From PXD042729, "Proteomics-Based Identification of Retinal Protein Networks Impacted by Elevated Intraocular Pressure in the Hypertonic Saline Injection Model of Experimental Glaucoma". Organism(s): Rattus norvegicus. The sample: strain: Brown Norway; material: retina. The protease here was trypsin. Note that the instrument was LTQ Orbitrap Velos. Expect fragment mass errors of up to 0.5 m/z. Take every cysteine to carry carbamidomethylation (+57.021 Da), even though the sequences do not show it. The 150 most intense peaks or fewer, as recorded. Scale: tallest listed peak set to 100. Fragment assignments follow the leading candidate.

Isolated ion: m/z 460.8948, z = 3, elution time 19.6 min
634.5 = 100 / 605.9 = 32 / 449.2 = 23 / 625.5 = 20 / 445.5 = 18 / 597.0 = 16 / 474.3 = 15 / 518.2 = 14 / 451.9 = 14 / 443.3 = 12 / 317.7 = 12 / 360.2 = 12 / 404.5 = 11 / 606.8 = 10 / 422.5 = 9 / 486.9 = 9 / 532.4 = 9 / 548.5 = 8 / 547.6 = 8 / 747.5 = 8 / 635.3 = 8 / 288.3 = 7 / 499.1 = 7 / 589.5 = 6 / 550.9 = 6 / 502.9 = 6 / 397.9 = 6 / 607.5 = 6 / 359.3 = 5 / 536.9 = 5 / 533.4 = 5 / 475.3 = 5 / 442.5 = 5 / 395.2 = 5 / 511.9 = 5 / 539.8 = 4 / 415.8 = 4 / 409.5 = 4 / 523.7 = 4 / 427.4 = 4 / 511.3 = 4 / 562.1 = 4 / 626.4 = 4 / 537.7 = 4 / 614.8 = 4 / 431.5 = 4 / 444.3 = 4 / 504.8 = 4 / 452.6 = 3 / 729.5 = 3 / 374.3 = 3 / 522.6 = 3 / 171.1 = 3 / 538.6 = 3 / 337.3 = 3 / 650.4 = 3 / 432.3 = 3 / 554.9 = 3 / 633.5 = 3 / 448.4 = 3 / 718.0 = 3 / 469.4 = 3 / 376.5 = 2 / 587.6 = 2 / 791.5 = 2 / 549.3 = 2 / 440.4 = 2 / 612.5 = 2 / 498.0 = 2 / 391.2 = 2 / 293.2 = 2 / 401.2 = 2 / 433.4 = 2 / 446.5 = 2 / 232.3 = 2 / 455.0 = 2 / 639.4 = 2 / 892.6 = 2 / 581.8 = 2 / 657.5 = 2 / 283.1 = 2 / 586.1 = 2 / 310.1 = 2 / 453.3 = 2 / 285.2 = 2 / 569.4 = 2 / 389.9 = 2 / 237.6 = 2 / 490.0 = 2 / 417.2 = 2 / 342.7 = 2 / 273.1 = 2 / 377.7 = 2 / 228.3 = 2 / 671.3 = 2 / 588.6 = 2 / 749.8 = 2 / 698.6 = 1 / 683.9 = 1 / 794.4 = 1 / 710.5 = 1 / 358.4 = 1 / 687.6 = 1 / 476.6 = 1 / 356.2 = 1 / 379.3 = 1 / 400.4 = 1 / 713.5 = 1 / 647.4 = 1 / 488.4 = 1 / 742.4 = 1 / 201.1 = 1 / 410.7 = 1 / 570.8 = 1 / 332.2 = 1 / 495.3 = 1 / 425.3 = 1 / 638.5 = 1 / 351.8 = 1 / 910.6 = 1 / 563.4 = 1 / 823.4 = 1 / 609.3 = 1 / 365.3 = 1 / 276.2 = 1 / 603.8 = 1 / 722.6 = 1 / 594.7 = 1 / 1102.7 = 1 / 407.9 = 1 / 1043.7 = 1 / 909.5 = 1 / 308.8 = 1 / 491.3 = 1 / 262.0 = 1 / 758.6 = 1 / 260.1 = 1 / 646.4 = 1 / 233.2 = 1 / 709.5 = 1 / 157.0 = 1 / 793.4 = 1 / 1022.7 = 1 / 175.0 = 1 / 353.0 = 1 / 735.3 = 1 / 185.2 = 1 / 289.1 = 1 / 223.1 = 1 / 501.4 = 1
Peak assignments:
171.1: b(2)
288.3: y(2)
317.7: y(5)++
374.3: b(7)++
404.5: y(10)+++
445.5: b(8)-H2O++ or y(8)-H2O++
474.3: y(4) or b(4)
511.9: b(9)++
532.4: y(9)++
547.6: b(10)++
589.5: b(5)
597.0: y(10)-H2O++
605.9: y(10)++
625.5: y(11)-H2O++
634.5: y(11)++ or y(5)
747.5: b(7)
Potential peptides: {"LGFRDGTCDALR": "99%"}
Modified residues: only the fixed ones; Theoretical neutral mass: 1379.6616 Da; Error: +0.7 ppm; Intensity explained: 41%; Cleavages seen: 6 of 11; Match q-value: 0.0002; Neutral mass: 1379.663 Da; Order not fixed by the main ion series: L1-G2, R4-D5, G6-T7, C8-D9, L11-R12